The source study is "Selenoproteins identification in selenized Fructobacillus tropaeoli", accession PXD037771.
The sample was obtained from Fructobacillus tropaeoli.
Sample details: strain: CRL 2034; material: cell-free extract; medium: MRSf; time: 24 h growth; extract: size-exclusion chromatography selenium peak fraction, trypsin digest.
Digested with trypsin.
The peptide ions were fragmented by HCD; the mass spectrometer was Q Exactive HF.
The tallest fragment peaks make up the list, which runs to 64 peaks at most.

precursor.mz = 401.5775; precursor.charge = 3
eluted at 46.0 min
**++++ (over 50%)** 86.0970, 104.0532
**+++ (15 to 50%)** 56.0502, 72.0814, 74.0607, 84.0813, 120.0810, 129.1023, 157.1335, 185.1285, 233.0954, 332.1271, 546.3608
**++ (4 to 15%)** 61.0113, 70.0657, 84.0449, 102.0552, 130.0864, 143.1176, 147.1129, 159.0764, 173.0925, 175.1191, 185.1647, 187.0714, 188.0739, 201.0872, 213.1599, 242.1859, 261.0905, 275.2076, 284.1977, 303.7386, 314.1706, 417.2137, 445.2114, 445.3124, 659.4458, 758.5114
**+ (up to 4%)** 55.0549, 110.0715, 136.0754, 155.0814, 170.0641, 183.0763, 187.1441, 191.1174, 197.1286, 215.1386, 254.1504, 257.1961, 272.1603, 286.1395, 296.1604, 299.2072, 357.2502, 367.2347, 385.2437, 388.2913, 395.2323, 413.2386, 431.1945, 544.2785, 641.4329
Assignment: MEALVLTGLKK
P(correct): 99%
Modified residues: none
Mass error: +0.2 ppm
Bond coverage: 9 of 10
Organism: Fructobacillus tropaeoli
Observed mass: 1201.711 Da
Stretches of unproven order: M1-E2
Labelled peaks: 147.1129: y1 | 74.0607: y1++ | 275.2076: y2 | 388.2913: y3 | 445.3124: y4 | 546.3608: y5 | 659.4458: y6 | 758.5114: y7 | 261.0905: b2 | 332.1271: b3 | 445.2114: b4 | 544.2785: b5 | 129.1023: y1-H2O | 130.0864: y1-NH3 | 257.1961: y2-H2O | 641.4329: y6-H2O | 233.0954: a2 | 417.2137: a4 | 157.1335: internal AL-CO | 159.0764: internal TG | 173.0925: internal EA-CO | 183.0763: internal EA-H2O | 185.1285: internal AL | 185.1647: internal LV-CO | 187.1441: internal LT-CO | 197.1286: internal LT-H2O | 201.0872: internal EA | 213.1599: internal LV | 215.1386: internal LT | 242.1859: internal LK | 254.1504: internal LTG-H2O | 272.1603: internal LTG | 284.1977: internal ALV | 296.1604: internal EAL-H2O | 299.2072: internal GLK | 314.1706: internal EAL | 385.2437: internal LTGL | 413.2386: internal EALV | 72.0814: Imm-V | 84.0449: Imm-E-H2O | 84.0813: Imm-K-NH3 | 86.0970: Imm-L/I | 102.0552: Imm-E | 104.0532: Imm-M